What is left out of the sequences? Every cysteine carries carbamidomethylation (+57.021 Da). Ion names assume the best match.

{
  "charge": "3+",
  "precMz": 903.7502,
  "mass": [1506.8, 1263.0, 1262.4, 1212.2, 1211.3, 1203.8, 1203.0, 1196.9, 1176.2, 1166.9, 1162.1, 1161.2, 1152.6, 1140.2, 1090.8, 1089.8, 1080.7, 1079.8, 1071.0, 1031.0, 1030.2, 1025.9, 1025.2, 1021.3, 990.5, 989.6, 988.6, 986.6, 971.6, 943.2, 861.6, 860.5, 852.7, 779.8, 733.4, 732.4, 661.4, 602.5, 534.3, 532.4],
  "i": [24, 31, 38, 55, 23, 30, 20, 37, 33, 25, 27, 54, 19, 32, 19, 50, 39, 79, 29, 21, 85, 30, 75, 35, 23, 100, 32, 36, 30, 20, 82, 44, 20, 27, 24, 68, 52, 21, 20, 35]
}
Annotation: 532.4 is y5 | 661.4 is y6 +E | 732.4 is y7 +A | 860.5 is y8 +Q | 1203.8 is y12 | 602.5 is y12++ | 779.8 is y15++ +HAF | 943.2 is y17++ +YY | 986.6 is y18++ +S | 1030.2 is y19++ +S | 1079.8 is y20++ +V | 1161.2 is y21++ +Y | 1196.9 is y22++ +A | 1262.4 is y23++ +M | 1506.8 is b13 | 989.6 is b18++ | 1025.2 is b19++ +A | 1089.8 is b20++ +E | 1140.2 is b21++ +T | 1211.3 is b23++ +AA | 534.3 is b5-H2O | 852.7 is b16-H2O++ or y16-H2O++ | 861.6 is b16++ or y16++ | 988.6 is y9 or b9 | 1166.9 is b22-H2O++ or b22-NH3++ | 733.4 is y7 M+1
Best candidate: SVMAYVSSYYHAFSGAQQAETAANR 99%
Mods: none
Formula: C118H173N33O39S
Monoisotopic mass: 2708.2289 Da
Share of listed intensity explained: 73%
Taxon: Magallana gigas
Residues the ladder does not order: S1-V2, H11-F13, S14-Q17, N24-R25

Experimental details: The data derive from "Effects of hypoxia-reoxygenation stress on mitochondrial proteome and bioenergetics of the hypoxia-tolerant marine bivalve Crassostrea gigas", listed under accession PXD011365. The sample was taken from Magallana gigas. The sample: material: gill mitochondria; extract: phosphoprotein-enriched mitochondrial proteins. Protease used: trypsin. Fragment tolerance: 0.5 m/z.